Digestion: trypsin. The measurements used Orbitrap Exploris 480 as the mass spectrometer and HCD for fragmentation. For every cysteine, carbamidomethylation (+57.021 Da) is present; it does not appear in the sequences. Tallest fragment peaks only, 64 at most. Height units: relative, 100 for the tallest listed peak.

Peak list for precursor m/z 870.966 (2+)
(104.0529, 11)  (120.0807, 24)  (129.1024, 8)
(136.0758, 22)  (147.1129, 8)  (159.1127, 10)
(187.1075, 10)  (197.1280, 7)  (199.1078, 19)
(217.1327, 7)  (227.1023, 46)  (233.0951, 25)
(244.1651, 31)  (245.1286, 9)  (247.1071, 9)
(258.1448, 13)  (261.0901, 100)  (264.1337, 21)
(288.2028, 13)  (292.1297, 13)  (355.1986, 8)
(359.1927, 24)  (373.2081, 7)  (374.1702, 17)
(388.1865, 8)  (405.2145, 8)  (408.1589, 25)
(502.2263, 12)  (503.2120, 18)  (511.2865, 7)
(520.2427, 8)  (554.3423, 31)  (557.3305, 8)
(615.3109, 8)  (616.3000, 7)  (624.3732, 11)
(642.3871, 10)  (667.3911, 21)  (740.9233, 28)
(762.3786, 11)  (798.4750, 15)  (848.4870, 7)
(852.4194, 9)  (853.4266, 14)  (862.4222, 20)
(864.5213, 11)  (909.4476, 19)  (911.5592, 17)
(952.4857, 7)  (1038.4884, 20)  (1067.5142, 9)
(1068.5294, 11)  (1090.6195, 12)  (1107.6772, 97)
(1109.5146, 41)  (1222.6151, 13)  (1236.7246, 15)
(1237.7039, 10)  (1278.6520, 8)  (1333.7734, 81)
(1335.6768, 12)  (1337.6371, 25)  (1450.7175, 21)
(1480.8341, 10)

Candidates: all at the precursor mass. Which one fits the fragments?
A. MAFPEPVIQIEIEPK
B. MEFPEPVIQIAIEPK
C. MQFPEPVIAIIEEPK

Candidate B. Per candidate, the matched b and y ions number 3 for A, 15 for B and 4 for C.

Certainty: high, 99%
Fragment matches: 104.05 [Imm-M], 120.08 [Imm-F], 129.10 [y1-H2O], 147.11 [y1], 197.13 [int PV], 199.11 [int PE-CO], 217.13 [int FP-CO], 227.10 [int PE], 233.10 [a2], 244.17 [y2], 245.13 [int FP], 261.09 [b2], 355.20 [y3-H2O], 373.21 [y3], 374.17 [int EFP], 408.16 [b3], 503.21 [int EFPE], 554.34 [y10²⁺], 557.33 [y5], 667.39 [y12²⁺], 740.92 [y13²⁺], 798.48 [y7], 911.56 [y8], 1107.68 [y10], 1236.72 [y11], 1333.77 [y12], 1480.83 [y13]
Another precursor seems to contribute: QYLDIAEFFQQPDK (2+), giving 292.13 [b2], 359.19 [y3], 405.21 [b3], 520.24 [b4], 615.31 [y5], 762.38 [y6], 909.45 [y7], 1038.49 [y8], 1222.62 [y10], 1337.64 [y11], 1450.72 [y12]